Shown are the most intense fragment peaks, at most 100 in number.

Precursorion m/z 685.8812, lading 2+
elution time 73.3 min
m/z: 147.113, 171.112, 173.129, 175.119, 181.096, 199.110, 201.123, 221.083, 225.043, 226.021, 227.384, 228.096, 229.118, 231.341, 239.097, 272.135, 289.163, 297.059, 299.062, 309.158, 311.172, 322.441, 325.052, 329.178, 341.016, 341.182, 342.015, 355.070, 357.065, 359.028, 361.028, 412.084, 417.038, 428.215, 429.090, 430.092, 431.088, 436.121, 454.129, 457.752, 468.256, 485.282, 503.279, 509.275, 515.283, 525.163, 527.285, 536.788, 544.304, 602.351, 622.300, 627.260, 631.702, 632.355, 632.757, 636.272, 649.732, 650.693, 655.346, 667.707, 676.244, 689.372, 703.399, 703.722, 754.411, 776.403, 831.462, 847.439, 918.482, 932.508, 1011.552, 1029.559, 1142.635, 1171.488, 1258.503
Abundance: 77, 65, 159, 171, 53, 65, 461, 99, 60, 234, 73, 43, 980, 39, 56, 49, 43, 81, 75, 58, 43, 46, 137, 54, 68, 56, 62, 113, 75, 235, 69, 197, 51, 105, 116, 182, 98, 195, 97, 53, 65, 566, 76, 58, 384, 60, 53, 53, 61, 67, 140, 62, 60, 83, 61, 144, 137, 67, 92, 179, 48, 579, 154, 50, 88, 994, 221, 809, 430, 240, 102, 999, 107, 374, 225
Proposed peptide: VEIPTQTVQVEK
Confidence: 99%
Formula: C60H103N15O21; Theoretical neutral mass: 1369.7453 Da; Precursor mass error: +1.9 ppm; Explained intensity: 32%; Bond coverage: 8 of 11; From protein: Transcription termination/antitermination protein NusG (nusG, A0A0H2ZN77); Position in protein: 41-52; Taxon: Streptococcus pneumoniae; Residues the ladder does not order: V1-E2, Q9-E11
Identified fragments: y9 = 1029.559, b2 = 229.118, a2 = 201.123, y9 2+ = 515.283, y8 = 932.508, y7 = 831.462, y6 = 703.399, y10 = 1142.635, int PTQT = 428.215, y9-H2O = 1011.552, int PTQTVQ = 655.346, y1 = 147.113, y4 = 503.279, y5 = 602.351, int PTQTV = 527.285, y8-H2O 2+ = 457.752

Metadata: Sample origin: Streptococcus pneumoniae D39. Sample conditions: strain: D39; material: cell lysate; medium: C+Y medium; time: exponential phase (OD600 0.2); extract: GFP-Trap pull-down. Peptides were produced with trypsin as the protease. Analysis was carried out on Orbitrap Exploris 480.